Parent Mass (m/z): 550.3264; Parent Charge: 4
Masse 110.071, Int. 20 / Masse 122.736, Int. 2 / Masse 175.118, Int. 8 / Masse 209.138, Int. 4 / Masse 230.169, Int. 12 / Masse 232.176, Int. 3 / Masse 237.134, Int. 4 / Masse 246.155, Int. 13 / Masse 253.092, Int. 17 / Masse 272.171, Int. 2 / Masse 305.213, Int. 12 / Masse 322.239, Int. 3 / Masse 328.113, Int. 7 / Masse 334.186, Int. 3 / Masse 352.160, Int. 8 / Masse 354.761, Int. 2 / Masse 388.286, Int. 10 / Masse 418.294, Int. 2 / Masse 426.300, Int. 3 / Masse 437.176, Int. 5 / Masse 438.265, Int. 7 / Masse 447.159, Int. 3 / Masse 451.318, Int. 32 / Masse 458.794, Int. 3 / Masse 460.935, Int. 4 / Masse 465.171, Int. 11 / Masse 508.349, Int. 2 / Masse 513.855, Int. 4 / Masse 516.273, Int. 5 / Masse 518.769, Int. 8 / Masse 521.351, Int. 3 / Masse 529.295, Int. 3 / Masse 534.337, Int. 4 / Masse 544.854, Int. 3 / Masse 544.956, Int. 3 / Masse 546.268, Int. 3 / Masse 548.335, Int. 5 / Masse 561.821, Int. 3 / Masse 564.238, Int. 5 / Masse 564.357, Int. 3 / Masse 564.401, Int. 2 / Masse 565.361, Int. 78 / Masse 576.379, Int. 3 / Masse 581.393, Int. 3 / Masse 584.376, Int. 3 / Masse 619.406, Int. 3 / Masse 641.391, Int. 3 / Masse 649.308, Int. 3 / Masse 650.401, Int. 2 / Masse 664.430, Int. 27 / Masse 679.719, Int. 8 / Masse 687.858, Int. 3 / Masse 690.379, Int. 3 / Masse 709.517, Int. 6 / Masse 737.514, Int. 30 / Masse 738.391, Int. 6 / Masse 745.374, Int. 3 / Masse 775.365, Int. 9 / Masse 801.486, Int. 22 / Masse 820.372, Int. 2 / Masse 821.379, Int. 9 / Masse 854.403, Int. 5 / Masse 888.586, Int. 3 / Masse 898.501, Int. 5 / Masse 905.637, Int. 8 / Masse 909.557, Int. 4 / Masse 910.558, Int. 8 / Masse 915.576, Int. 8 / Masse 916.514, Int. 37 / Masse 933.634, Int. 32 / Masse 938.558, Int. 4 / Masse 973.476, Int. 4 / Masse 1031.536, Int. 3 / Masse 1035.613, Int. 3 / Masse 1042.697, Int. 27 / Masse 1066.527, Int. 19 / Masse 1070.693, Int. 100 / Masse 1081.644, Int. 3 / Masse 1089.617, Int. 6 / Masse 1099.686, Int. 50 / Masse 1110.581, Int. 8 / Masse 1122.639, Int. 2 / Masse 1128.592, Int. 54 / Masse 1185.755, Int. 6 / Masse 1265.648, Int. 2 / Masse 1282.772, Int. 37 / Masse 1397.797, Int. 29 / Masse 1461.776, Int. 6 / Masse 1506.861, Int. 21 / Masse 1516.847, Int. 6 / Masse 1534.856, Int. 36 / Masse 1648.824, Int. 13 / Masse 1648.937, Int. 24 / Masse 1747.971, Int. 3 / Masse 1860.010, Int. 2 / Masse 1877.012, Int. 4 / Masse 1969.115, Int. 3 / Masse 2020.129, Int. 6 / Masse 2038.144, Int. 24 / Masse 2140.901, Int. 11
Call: [TMTpro]-K[TMTpro]PVHPN[Deamidated]DHVNK[TMTpro]
Match confidence: confident, 99%
Mods: a TMTpro tag on the N-terminus, a TMTpro tag on K1, deamidation on N6 and a TMTpro tag on K11; Calculated monoisotopic mass: 2197.2789 Da; Intensity explained: 64%; Bonds covered: 9 of 10; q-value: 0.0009; From protein: Fumarate hydratase, mitochondrial (Fh, P97807); Protein positions: 170-180; Taxon: Mus musculus; Order not shown by the fragments: P2-V3
Annotated peaks: 110.071 imm H | 209.138 VH-CO internal | 237.134 VH internal | 253.092 DH internal | 305.213 whole tag | 328.113 PN[Deamidated]D internal | 334.186 PVH internal | 352.160 DHV internal | 451.318 y1 | 465.171 HPN[Deamidated]D internal | 516.273 y6 2+ | 546.268 PVHPN[Deamidated] internal | 548.335 y2-NH3 | 564.238 PN[Deamidated]DHV internal | 565.361 y2 | 584.376 b5 2+ | 664.430 y3 | 709.517 a1 | 737.514 b1 | 801.486 y4 | 898.501 y5-H2O | 905.637 a3 | 916.514 y5 | 933.634 b3 | 1031.536 y6 | 1042.697 a4 | 1070.693 b4 | 1110.581 y7-H2O | 1128.592 y7 | 1265.648 y8 | 1282.772 b6 | 1397.797 b7 | 1461.776 y10 | 1506.861 a8 | 1516.847 b8-H2O | 1534.856 b8 | 1747.971 b10

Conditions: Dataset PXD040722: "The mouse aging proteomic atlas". The origin of the sample is Mus musculus. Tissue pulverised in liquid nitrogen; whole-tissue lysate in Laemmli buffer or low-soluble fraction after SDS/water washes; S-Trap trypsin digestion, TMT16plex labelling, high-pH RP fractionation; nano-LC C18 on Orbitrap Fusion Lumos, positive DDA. The sample: strain: C57BL/6J; genotype: wild type; mixed in run: ages 6, 15, 24 and 30 months. The digest was prepared with trypsin. Instrument = Orbitrap Fusion Lumos.